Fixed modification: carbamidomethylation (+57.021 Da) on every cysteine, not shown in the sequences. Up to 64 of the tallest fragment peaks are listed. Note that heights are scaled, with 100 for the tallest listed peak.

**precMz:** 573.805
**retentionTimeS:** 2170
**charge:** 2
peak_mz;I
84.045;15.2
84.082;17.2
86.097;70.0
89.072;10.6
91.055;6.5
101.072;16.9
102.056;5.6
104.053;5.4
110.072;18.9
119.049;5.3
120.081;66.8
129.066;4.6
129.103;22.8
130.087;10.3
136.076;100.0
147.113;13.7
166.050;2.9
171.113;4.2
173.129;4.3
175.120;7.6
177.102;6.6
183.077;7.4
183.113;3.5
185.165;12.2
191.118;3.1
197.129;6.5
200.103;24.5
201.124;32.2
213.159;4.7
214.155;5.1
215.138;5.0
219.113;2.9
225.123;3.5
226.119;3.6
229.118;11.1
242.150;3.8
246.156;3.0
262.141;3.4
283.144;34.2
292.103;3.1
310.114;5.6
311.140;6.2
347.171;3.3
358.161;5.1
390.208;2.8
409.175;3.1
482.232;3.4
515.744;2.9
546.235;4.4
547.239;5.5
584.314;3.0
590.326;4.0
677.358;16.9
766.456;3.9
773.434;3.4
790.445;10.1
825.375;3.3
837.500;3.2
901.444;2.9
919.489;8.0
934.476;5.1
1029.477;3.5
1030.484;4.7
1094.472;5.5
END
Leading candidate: GDHAGHVGLGVK
Assignment confidence: toss-up
Measured neutral mass: 1145.595 Da
What each peak is: imm L/I (86.10) | y(1)-H2O (129.10) | imm H (110.07) | imm K-NH3 (84.08) | y(1) (147.11) | y(1)-NH3 (130.09) | b(3) (310.11) | y(8) (766.46) | y(9) (837.50) | b(3)-H2O (292.10) | b(10) (901.44)

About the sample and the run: Proteins were cut into peptides with trypsin. Precursor fragmentation: HCD.